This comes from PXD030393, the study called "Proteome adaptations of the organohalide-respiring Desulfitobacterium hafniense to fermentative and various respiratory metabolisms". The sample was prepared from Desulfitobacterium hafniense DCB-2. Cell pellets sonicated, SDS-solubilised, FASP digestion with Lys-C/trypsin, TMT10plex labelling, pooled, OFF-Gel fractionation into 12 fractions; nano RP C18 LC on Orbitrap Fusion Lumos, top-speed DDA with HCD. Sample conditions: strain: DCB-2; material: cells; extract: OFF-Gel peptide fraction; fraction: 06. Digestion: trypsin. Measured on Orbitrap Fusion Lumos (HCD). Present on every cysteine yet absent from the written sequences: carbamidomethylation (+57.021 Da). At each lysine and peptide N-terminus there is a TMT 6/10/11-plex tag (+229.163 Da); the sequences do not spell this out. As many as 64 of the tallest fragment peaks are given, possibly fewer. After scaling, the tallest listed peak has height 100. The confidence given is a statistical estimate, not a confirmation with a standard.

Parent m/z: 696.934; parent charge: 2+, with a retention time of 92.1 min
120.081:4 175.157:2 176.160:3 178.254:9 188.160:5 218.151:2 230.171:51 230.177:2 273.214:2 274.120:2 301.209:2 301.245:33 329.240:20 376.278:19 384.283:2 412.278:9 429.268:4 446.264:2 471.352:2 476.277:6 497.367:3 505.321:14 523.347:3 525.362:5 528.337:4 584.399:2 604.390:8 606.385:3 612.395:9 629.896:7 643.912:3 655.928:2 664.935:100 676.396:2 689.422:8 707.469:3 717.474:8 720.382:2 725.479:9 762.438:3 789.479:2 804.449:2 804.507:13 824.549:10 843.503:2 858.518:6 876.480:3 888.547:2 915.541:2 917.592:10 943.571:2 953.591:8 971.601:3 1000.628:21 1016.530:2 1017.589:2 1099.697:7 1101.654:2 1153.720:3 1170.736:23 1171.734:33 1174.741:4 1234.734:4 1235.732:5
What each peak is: 664.94: prec-64^2+, 230.17: whole tag, 301.25: a1, 1000.63: y7-64, 329.24: b1, 376.28: y1, 505.32: y2, 804.51: y5, 824.55: b6-64, 917.59: y6, 612.40: b4-64, 725.48: b5-64, 412.28: b2-64, 604.39: y3, 717.47: y4, 953.59: b7-64, 476.28: b2, 525.36: b3-64, 789.48: b5, 888.55: b6, 676.40: b4, 1017.59: b7
Assignment: VM(+15.99)LSLVEK (confidence 99%)
Chemical formula: C57[13C]8H115N11[15N]2O17S
Explained intensity: 66%
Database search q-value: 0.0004
Source protein: Adenylosuccinate lyase (Dhaf_1473, B8FP00)
Residues: 357-364
Observed mass: 1391.853 Da
Residues whose order the peaks leave open: none